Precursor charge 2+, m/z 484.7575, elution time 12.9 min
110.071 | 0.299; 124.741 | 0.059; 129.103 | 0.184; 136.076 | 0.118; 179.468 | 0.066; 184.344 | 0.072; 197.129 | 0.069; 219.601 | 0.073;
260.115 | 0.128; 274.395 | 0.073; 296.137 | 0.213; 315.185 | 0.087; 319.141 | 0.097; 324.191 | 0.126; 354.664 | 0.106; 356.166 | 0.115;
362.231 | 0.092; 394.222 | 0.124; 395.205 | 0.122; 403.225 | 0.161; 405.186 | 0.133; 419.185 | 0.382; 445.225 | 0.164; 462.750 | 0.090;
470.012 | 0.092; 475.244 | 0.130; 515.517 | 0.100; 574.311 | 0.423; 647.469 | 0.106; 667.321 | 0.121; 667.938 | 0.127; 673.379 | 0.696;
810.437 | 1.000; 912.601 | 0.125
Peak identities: y2 (319.14), y3 (475.24), y4 (574.31), y5 (673.38), y6 (810.44), b3 (296.14), b4 (395.21), b7 2+ (394.22), imm H (110.07), imm Y (136.08)
Assignment: GTHVVRHY
Posterior probability: 0.99
Monoisotopic mass: 967.4988 Da; Precursor mass error: +1.7 ppm; Protein match: Signal-transducing adaptor protein 2 (STAP2, Q9UGK3); Residues: 197-204; Organism: Homo sapiens; Observed mass: 967.500 Da; Order not shown by the fragments: G1-T2

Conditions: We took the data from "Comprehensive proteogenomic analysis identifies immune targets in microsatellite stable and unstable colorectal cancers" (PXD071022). Species: Homo sapiens. Sample details: material: primary tumor tissue (colon); clinical group: colorectal adenocarcinoma; extract: HLA class I peptides (W6/32 immunoprecipitation). Which protease was used? None; the peptides were measured undigested. The instrument in this experiment was Orbitrap Ascend.